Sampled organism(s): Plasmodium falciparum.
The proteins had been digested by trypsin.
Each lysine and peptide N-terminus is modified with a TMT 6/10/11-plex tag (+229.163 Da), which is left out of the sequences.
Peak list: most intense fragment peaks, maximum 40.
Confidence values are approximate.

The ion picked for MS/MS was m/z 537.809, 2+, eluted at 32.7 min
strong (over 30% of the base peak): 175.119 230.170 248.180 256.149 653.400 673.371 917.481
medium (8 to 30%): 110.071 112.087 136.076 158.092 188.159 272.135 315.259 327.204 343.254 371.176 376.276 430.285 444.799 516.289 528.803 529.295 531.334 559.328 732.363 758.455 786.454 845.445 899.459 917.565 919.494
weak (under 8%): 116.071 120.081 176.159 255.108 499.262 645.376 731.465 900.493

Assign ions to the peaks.
175.119 -> y1 +R, 516.289 -> y4 +NLN, 732.363 -> y6 +SE, 343.254 -> b1 +I, 430.285 -> b2 +S, 559.328 -> b3 +E, 673.371 -> b4 +N, 786.454 -> b5 +L, 900.493 -> b6 +N, 158.092 -> y1-NH3, 272.135 -> y2-NH3, 499.262 -> y4-NH3, 315.259 -> a1, 531.334 -> a3, 645.376 -> a4, 758.455 -> a5, 528.803 -> parent-H2O++, 529.295 -> parent-NH3++, 112.087 -> immonium R-NH3, 230.170 -> tag ion

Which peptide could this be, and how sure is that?
ISENLNR
Confidence: confident

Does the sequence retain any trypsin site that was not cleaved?
No missed sites.

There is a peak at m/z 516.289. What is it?
mz=516.289; ion=y4; description=the last 4 residues (NLNR), charge 1+

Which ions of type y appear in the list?
y1, y4 and y6.

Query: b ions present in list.
b1, b2, b3, b4, b5 and b6.